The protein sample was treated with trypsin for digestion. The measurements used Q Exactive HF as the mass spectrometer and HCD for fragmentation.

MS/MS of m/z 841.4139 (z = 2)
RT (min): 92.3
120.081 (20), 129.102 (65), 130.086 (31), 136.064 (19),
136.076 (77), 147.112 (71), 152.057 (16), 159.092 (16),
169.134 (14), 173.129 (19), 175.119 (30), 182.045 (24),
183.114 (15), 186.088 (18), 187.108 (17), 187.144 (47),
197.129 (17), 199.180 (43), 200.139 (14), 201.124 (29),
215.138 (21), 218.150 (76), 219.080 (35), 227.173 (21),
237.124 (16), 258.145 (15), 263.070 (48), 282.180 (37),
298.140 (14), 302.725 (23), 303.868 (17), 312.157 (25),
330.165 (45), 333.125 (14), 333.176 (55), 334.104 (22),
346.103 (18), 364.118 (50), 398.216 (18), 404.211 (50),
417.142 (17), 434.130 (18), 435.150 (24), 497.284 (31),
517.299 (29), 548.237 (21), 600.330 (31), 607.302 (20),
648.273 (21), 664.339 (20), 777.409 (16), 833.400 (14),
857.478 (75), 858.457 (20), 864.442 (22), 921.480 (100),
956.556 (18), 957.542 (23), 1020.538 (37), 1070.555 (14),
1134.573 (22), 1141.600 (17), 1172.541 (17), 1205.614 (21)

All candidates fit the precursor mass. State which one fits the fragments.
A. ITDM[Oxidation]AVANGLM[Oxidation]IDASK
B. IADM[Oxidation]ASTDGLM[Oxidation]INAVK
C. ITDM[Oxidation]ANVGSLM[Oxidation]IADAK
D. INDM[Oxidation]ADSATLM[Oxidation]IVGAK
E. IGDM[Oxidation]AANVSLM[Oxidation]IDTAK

Answer: C

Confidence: 0.99
Matched peaks: {"y9+": 921.480, "y2+": 218.150, "y1+": 147.112, "y1-H2O+": 129.102, "y3+": 333.176, "y4+": 404.211, "internal TDM[Oxidation]": 364.118, "internal DM[Oxidation]": 263.070, "a2+": 187.144, "b3+": 330.165, "y10+": 1020.538, "internal M[Oxidation]A": 219.080, "y1-NH3+": 130.086, "y6-CH4SO+": 600.330, "y2-NH3+": 201.124, "y5+": 517.299, "b3-H2O+": 312.157, "internal TDM[Oxidation]A": 435.150, "internal DM[Oxidation]A": 334.104, "y11+": 1134.573, "y8+": 864.442, "y12+": 1205.614, "b2+": 215.138, "b5+": 548.237, "y6+": 664.339, "internal AN": 186.088, "internal TDM[Oxidation]-H2O": 346.103, "b2-H2O+": 197.129, "y7+": 777.409, "internal GSL": 258.145, "y2-H2O+": 200.139}